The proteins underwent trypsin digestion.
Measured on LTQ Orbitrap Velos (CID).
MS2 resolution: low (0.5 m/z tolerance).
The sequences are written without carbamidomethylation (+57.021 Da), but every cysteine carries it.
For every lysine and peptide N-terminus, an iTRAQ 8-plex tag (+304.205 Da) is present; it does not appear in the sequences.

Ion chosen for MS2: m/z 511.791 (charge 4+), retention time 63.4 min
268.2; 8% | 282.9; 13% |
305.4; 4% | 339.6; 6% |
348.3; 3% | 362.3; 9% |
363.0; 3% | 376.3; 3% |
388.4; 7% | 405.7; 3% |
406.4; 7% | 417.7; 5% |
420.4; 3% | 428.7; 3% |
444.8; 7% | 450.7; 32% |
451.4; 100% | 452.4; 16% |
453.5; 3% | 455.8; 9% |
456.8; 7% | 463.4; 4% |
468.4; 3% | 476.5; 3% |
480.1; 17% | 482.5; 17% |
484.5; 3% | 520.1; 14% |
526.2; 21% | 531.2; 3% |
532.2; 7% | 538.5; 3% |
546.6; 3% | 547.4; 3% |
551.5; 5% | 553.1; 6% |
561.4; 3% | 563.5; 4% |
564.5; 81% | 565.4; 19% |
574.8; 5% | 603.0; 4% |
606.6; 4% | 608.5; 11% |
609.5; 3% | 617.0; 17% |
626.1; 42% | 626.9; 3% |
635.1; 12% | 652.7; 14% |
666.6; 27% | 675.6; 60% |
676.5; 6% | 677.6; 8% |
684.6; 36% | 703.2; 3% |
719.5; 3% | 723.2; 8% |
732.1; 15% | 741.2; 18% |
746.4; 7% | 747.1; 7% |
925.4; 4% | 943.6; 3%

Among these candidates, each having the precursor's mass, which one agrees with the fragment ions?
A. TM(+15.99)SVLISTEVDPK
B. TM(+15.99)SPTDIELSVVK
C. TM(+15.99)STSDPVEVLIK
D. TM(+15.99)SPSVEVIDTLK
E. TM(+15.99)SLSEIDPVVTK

C

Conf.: 99%
Peak annotations:
451.4: y1 +K
564.5: y2 +I
282.9: y2 2+
677.6: y3 +L
551.5: y7 2+
652.7: y9 2+ +SD
703.2: y10 2+ +T
406.4: b1 +T
943.6: b6
635.1: b9 2+ +PVE
684.6: b10 2+ +V
741.2: b11 2+ +L
626.1: b9-H2O 2+
675.6: b10-H2O 2+
732.1: b11-H2O 2+
452.4: y1 isotope
565.4: y2 isotope